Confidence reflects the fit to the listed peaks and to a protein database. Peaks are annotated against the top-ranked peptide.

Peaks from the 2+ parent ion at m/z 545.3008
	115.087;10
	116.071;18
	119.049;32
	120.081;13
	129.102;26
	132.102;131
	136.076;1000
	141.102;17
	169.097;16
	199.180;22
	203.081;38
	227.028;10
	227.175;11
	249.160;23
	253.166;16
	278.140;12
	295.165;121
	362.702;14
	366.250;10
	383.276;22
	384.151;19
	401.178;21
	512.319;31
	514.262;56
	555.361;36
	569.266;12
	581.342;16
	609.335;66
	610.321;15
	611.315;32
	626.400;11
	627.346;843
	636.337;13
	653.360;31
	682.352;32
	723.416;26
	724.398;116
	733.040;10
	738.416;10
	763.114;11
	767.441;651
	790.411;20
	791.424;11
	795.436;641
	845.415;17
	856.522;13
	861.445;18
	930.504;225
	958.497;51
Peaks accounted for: {"132.102": "y1 +L", "295.165": "y2 +Y", "227.175": "b2 +IL", "383.276": "b3 +R", "512.319": "b4 +E", "627.346": "b5 +D", "724.398": "b6 +P", "362.702": "b6^2", "795.436": "b7 +A", "958.497": "b8 +Y", "845.415": "y7-H2O", "366.250": "b3-NH3", "609.335": "b5-H2O", "610.321": "b5-NH3", "199.180": "a2", "767.441": "a7", "930.504": "a8", "141.102": "int PA-CO", "169.097": "int PA", "401.178": "int RED", "514.262": "int LRED", "136.076": "immonium Y"}
Putative peptide: ILREDPAYL
Confidence: very strong, 99%
Not ruled out: none
PTMs: none
Precursor mass error: +0.4 ppm
Share of listed intensity explained: 89%
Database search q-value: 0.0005
From protein: Pleckstrin (PLEK, P08567)
Position in protein: 267-275
Taxon: Homo sapiens

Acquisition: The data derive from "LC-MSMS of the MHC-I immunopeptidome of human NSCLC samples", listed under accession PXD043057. Sample origin: Homo sapiens. Experimental condition: material: lung tumor tissue; clinical group: non-small cell lung carcinoma; extract: MHC class I immunoprecipitation (W6/32), eluted peptides. Undigested sample; no protease applied. Spectra were acquired on orbitrap.